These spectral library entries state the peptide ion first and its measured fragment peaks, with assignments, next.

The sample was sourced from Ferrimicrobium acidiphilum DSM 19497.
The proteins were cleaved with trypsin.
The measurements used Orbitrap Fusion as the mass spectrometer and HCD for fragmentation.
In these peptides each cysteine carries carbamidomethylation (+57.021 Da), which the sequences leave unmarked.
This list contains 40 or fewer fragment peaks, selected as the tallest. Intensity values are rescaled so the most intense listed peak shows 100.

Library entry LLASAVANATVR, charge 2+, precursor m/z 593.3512
```
157.097,2
159.075,2 = internal AS
163.299,2
199.180,40 = a2
212.102,4
212.423,2
227.175,38 = b2
238.082,2
241.332,2
243.023,2
254.149,3
298.213,9 = b3
322.224,2
325.185,2
329.183,3 = internal ASAV
343.199,4 = internal LASA
355.070,6
367.233,5 = b4-H2O
375.235,3 = y3
438.276,4 = b5-H2O
442.265,3
445.763,9
446.270,8 = y4
456.286,3 = b5
560.316,14 = y5
621.331,4
631.353,50 = y6
730.422,43 = y7
801.458,33 = y8
888.491,53 = y9
890.525,5
942.504,3 = y10-NH3
959.528,100 = y10
1072.608,4 = y11
```
Match probability: 0.99